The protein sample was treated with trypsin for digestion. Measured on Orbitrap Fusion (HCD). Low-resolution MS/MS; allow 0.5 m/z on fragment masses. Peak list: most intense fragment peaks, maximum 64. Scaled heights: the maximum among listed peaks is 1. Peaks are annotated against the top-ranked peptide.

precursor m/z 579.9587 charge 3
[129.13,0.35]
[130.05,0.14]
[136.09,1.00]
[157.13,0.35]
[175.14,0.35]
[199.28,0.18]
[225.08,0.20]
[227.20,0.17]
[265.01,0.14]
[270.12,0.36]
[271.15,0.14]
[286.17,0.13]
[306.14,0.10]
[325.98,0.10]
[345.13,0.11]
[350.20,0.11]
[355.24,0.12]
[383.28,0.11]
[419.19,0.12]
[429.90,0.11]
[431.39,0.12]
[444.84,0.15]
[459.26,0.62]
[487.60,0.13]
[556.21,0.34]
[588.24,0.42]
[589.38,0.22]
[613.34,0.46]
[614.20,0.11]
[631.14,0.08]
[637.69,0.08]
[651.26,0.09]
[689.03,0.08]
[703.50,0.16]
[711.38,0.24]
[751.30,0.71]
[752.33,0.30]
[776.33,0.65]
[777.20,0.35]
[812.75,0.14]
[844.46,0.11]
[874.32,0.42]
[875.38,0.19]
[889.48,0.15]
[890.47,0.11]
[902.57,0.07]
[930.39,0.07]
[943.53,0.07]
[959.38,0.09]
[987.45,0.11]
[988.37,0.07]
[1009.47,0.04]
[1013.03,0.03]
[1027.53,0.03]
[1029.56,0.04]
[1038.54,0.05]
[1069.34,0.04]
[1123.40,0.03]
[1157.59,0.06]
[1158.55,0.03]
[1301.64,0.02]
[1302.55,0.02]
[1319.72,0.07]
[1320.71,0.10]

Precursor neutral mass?
(m/z − 1.00728) × 3 = 1736.854 Da.

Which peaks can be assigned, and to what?
175.14 is y1, 345.13 is y3, 459.26 is y4, 588.24 is y5, 751.30 is y6, 1027.53 is y8, 1319.72 is y10, 812.75 is y13²⁺, 419.19 is b4, 711.38 is b6, 874.32 is b7, 987.45 is b8, 157.13 is y1-H2O, 270.12 is y2-H2O, 1009.47 is y8-H2O, 1301.64 is y10-H2O, 1302.55 is y10-NH3, 651.26 is y10-H2O²⁺, 136.09 is imm(Y), 752.33 is y6+i, 875.38 is b7+i, 988.37 is b8+i

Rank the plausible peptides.
LPAHYEYLYENGIR, high, 99%